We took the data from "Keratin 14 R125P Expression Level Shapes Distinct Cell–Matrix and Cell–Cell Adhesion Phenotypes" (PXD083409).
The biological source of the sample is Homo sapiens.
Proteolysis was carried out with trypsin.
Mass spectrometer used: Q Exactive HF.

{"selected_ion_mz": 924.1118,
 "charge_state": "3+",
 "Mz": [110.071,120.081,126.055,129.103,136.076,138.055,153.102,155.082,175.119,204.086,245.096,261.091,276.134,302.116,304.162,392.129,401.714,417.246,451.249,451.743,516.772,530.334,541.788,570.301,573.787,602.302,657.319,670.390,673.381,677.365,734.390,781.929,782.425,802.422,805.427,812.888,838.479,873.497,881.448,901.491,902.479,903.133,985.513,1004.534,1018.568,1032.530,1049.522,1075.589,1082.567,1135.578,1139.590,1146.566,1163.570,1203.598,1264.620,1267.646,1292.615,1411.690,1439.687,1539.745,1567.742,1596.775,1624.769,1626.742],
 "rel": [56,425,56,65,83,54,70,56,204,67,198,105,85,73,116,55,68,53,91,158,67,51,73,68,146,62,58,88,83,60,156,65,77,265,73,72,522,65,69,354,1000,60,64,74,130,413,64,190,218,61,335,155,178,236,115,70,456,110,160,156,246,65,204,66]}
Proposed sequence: RFQLQEVMMEFQGPM[+15.9949]PAGM[+15.9949]LIER, 0.99
Error: +0.9 ppm
Matched intensity: 88%
Species: Homo sapiens
Precursor neutral mass: 2769.314 Da
Stretches of unproven order: R1-Q5
Peak identities: 175.119 [y(1)+], 304.162 [y(2)+], 417.246 [y(3)+], 530.334 [y(4)+], 677.365 [y(5)+], 734.390 [y(6)+], 805.427 [y(7)+], 902.479 [y(8)+], 451.743 [y(8)++], 1049.522 [y(9)+], 1146.566 [y(10)+], 573.787 [y(10)++], 1203.598 [y(11)+], 602.302 [y(11)++], 673.381 [b(5)+], 802.422 [b(6)+], 401.714 [b(6)++], 901.491 [b(7)+], 451.249 [b(7)++], 1032.530 [b(8)+], 516.772 [b(8)++], 1163.570 [b(9)+], 1292.615 [b(10)+], 1439.687 [b(11)+], 1567.742 [b(12)+], 1624.769 [b(13)+], 812.888 [b(13)++], 670.390 [y(6)-CH4SO+], 838.479 [y(8)-CH4SO+], 985.513 [y(9)-CH4SO+], 1082.567 [y(10)-CH4SO+], 541.788 [y(10)-CH4SO++], 1139.590 [y(11)-CH4SO+], 570.301 [y(11)-CH4SO++], 1267.646 [y(12)-CH4SO+], 657.319 [y(12)-H2O++], 873.497 [a(7)+], 1004.534 [a(8)+], 1135.578 [a(9)+], 1264.620 [a(10)+], 1411.690 [a(11)+], 1539.745 [a(12)+], 1596.775 [a(13)+], 155.082 [internal GP], 245.096 [internal PM[+15.9949]], 261.091 [internal ME], 276.134 [internal FQ], 302.116 [internal GPM[+15.9949]], 392.129 [internal MME], 120.081 [immonium F]